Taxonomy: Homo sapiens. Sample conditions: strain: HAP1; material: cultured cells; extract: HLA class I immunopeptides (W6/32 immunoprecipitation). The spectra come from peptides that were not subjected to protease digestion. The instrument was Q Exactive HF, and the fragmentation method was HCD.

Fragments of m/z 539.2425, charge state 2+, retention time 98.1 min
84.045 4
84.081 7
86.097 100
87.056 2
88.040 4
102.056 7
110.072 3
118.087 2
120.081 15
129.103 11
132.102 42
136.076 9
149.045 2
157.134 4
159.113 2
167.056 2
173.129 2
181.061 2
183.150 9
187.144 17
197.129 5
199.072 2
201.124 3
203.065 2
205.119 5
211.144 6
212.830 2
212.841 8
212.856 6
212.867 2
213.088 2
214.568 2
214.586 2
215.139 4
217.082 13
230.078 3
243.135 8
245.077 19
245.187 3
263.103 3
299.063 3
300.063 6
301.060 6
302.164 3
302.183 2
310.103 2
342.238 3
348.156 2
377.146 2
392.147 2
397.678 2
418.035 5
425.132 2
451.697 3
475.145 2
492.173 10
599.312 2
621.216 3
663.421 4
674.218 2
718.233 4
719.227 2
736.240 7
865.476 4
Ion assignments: 132.10 -> y1 +L, 245.19 -> y2 +I, 342.24 -> y3 +P, 245.08 -> b2 +DE, 392.15 -> b3 +F, 621.22 -> b5 +DN, 736.24 -> b6 +D, 718.23 -> b6-H2O, 88.04 -> a1, 217.08 -> a2, 183.15 -> int. PI-CO, 211.14 -> int. PI, 213.09 -> int. DP, 230.08 -> int. DN, 263.10 -> int. FD, 377.15 -> int. FDN, 492.17 -> int. FDND, 84.05 -> imm E-H2O, 86.10 -> imm L/I, 87.06 -> imm N, 102.06 -> imm E, 120.08 -> imm F
Best match: DEFDNDPIL
Certainty: confident, 99%
Modifications: none; Elemental formula: C47H68N10O19; Monoisotopic mass: 1076.4662 Da; Mass error: +3.9 ppm; Bonds covered: 6 of 8; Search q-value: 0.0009; Source protein: Mitochondrial import inner membrane translocase subunit TIM50 (TIMM50, Q3ZCQ8); Location: 100-108; Species: Homo sapiens; Neutral mass: 1076.470 Da; Order not shown by the fragments: D1-E2, D4-N5